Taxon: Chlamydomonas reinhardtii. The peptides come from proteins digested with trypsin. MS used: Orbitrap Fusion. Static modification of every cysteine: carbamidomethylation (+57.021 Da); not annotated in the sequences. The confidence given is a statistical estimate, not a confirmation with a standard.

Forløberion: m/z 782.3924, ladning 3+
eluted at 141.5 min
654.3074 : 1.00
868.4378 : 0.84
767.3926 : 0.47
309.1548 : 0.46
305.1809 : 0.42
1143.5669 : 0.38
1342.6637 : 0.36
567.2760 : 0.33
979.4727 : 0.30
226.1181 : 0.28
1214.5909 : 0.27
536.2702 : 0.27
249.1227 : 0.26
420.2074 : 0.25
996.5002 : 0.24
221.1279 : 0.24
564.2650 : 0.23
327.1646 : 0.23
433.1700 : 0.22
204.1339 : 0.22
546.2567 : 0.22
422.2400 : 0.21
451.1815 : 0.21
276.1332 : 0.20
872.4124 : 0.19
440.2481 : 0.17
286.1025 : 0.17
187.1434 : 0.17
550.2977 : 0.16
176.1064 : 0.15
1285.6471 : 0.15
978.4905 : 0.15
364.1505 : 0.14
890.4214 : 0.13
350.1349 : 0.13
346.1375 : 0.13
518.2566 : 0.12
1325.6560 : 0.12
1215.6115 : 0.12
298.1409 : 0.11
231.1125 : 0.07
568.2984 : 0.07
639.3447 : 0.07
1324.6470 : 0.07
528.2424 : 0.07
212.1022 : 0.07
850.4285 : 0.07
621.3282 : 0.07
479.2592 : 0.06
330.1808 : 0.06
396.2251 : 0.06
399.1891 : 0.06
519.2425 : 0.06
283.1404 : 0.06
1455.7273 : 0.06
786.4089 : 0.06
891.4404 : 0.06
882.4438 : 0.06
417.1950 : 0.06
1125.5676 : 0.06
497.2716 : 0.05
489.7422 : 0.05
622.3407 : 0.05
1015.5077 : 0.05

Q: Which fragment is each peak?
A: 204.1339 is y2 | 305.1809 is y3 | 420.2074 is y4 | 567.2760 is y5 | 654.3074 is y6 | 767.3926 is y7 | 868.4378 is y8 | 996.5002 is y9 | 1143.5669 is y10 | 1214.5909 is y11 | 1285.6471 is y12 | 1342.6637 is y13 | 249.1227 is b2 | 364.1505 is b3 | 451.1815 is b4 | 564.2650 is b5 | 890.4214 is b9 | 850.4285 is y8-H2O | 978.4905 is y9-H2O | 979.4727 is y9-NH3 | 489.7422 is y9-H2O²⁺ | 1324.6470 is y13-H2O | 882.4438 is y18-H2O²⁺ | 231.1125 is b2-H2O | 346.1375 is b3-H2O | 433.1700 is b4-H2O | 546.2567 is b5-H2O | 872.4124 is b9-H2O | 221.1279 is a2 | 536.2702 is a5 | 226.1181 is PGA internal | 276.1332 is FQ internal | 327.1646 is PGAT internal | 350.1349 is SFD internal | 417.1950 is TDSL internal | 440.2481 is PGATI internal | 497.2716 is PGATIG internal

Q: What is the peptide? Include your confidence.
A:
1) FTDSLPGATIGAAFQTISFDTGK | 99%